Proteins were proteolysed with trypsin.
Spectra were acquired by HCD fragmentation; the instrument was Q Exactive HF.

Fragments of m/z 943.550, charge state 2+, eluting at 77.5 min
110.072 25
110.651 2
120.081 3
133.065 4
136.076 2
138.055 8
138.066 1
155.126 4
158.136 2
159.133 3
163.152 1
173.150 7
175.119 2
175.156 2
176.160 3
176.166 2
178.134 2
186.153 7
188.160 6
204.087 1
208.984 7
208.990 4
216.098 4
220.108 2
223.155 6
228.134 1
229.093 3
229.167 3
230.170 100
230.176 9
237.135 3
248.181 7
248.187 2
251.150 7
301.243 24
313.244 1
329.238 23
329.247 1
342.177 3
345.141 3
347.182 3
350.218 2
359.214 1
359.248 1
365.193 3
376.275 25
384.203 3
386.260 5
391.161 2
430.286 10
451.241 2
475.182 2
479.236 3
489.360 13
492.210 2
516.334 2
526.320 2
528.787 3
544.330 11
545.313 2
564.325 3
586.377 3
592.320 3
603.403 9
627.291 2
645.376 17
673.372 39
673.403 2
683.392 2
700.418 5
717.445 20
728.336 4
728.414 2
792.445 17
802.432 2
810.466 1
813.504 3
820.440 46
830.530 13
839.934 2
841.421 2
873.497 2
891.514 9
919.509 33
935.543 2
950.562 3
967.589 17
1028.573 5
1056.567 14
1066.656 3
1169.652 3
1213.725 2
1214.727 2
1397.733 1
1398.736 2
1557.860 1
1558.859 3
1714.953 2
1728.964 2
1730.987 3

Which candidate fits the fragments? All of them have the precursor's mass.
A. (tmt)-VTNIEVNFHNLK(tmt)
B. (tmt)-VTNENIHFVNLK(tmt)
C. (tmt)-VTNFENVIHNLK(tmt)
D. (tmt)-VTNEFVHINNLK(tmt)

Option D. Ion matches (b and y): 8 for A, 10 for B, 10 for C and 19 for D.

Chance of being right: 0.99
Fragment ions: {"110.072": "H immonium", "120.081": "F immonium", "216.098": "internal-TN", "223.155": "internal-HI-CO", "228.134": "internal-IN", "229.093": "internal-NN", "230.170": "cleaved tag", "237.135": "internal-VH", "251.150": "internal-HI", "301.243": "a1", "329.238": "b1", "342.177": "internal-INN", "345.141": "internal-TNE", "350.218": "internal-VHI", "359.248": "y1-NH3", "365.193": "internal-HIN", "376.275": "y1", "384.203": "internal-FVH", "391.161": "internal-NEF", "430.286": "b2", "479.236": "internal-HINN", "489.360": "y2", "492.210": "internal-TNEF", "516.334": "a3", "526.320": "b3-H2O", "528.787": "b7++", "544.330": "b3", "586.377": "y3-NH3", "603.403": "y3", "645.376": "a4", "673.372": "b4", "700.418": "y4-NH3", "717.445": "y4", "792.445": "a5", "802.432": "b5-H2O", "813.504": "y5-NH3", "820.440": "b5", "830.530": "y5", "891.514": "a6", "919.509": "b6", "950.562": "y6-NH3", "967.589": "y6", "1028.573": "a7", "1056.567": "b7", "1066.656": "y7", "1169.652": "b8", "1213.725": "y8", "1214.727": "y8 iso1", "1397.733": "b10", "1398.736": "b10 iso1", "1557.860": "y11", "1558.859": "y11 iso1"}